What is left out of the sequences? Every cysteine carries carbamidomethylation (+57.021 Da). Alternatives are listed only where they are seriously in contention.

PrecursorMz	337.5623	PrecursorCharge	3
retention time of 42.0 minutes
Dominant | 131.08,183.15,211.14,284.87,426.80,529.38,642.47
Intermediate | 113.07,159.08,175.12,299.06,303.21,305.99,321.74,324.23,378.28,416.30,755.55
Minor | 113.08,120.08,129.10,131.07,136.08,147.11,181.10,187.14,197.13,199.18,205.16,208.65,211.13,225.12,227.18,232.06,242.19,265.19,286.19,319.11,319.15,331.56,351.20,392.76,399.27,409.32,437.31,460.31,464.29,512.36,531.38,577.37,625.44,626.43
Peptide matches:
1. GTPILILKR: confident
Modified residues: none
Formula: C47H87N13O11
Theoretical neutral mass: 1009.6648 Da
Mass error: +0.3 ppm
Intensity explained: 85%
Backbone bonds with an ion: 7 of 8
Source protein: BPI fold-containing family B member 3 (BPIFB3, P59826)
Residues: 151-159
Taxon: Homo sapiens
Neutral mass: 1009.665 Da
Stretches of unproven order: G1-T2
Peaks accounted for: 131.08: a2, 159.08: b2, 175.12: y1, 183.15: internal-PI-CO, 199.18: internal-IL-CO, 208.65: y3++, 211.14: internal-PI, 227.18: internal-IL, 242.19: internal-LK, 265.19: y4++, 284.87: y7+++, 286.19: y2-NH3, 303.21: y2, 321.74: y5++, 324.23: internal-PIL, 331.56: p-H2O+++, 351.20: b4-H2O, 378.28: y6++, 399.27: y3-NH3, 416.30: y3, 426.80: y7++, 437.31: internal-PILI, 464.29: b5-H2O, 512.36: y4-NH3, 529.38: y4, 577.37: b6-H2O, 625.44: y5-NH3, 642.47: y5, 755.55: y6

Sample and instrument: The sample was taken from Homo sapiens. Digested with trypsin. How were the ions fragmented? By HCD.